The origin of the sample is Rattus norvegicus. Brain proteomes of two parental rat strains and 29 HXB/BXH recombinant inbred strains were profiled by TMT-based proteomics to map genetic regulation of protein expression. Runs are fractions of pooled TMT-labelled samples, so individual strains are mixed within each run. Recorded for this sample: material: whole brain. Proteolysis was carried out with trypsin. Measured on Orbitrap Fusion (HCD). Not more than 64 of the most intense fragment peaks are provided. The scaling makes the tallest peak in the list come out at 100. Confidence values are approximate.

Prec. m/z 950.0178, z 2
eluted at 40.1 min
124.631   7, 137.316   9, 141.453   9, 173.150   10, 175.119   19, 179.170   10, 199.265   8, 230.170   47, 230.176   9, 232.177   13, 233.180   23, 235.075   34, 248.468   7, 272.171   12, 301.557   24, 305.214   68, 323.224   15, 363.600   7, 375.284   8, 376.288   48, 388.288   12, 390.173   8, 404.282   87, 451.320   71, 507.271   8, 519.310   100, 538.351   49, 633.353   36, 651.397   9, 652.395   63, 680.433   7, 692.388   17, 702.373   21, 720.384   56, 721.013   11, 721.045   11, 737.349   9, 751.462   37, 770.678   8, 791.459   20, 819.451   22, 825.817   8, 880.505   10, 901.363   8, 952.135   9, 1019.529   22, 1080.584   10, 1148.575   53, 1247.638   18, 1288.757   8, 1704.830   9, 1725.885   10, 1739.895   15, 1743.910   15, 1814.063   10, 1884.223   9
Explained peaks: y1 +K(+304.21) at 451.320 | y2 +S at 538.351 | y3 +N at 652.395 | y4 +V at 751.462 | y5 +E at 880.505 | y7 +EA at 1080.584 | b1 +(+304.21)-V at 404.282 | b2 +D at 519.310 | b3 +N at 633.353 | b4 +S at 720.384 | b5 +V at 819.451 | b7 +EA at 1019.529 | b8 +E at 1148.575 | b9 +V at 1247.638 | b4-H2O at 702.373 | a1 at 376.288 | a4 at 692.388 | a5 at 791.459 | cleaved tag at 305.214
Match: (+304.21)-VDNSVEAEVNSK(+304.21)
How sure: 99%
PTMs: a TMTpro tag on the N-terminus and a TMTpro tag on K12; Theoretical neutral mass: 1898.0242 Da; Explained intensity: 64%; Cleavages seen: 10 of 11; From protein: G-protein coupled receptor-associated sorting protein 1 (Gprasp1, Q920R4); Location: 616-627; Measured neutral mass: 1898.021 Da; Residues the ladder does not order: E6-A7